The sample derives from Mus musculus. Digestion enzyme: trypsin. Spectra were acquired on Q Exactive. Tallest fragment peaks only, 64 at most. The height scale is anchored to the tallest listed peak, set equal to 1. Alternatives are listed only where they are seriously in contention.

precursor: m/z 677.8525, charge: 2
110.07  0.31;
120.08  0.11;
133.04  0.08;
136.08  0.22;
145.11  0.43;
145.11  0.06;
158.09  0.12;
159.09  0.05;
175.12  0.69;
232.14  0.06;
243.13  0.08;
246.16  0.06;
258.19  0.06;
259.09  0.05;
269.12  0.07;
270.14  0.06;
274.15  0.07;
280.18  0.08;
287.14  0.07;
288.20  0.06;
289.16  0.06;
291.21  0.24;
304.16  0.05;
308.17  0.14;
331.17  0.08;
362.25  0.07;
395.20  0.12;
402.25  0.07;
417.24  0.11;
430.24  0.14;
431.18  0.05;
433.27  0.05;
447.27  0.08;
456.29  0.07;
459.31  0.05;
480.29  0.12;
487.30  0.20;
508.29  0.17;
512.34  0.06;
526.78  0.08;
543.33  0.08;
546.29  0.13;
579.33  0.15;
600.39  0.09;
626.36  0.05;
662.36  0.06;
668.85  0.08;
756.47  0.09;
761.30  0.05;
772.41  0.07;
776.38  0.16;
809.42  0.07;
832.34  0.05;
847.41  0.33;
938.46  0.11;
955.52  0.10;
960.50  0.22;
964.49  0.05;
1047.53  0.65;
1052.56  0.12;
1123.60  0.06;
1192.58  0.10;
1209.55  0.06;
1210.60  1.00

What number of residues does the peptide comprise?
The peptide has 10 residues.

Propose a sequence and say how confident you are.
[iTRAQ4plex]-YSLATEEIER (almost certain)

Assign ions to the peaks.
136.08: imm(Y) | 145.11: tag ion | 158.09: y1-NH3 | 175.12: y1 | 243.13: int EI | 259.09: int EE | 280.18: a1 | 287.14: y2-NH3 | 304.16: y2 | 308.17: b1 | 395.20: b2 | 417.24: y3 | 431.18: int ATEE | 480.29: a3 | 508.29: b3 | 546.29: y4 | 579.33: b4 | 662.36: b5-H2O | 668.85: precursor-H2O++ | 776.38: y6 | 809.42: b6 | 847.41: y7 | 938.46: b7 | 960.50: y8 | 1047.53: y9

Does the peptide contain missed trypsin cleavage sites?
None present.

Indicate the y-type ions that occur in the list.
y1, y2, y3, y4, y6, y7, y8 and y9.

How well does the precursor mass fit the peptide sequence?
The calculated m/z is 677.8522, so the error is +0.5 ppm.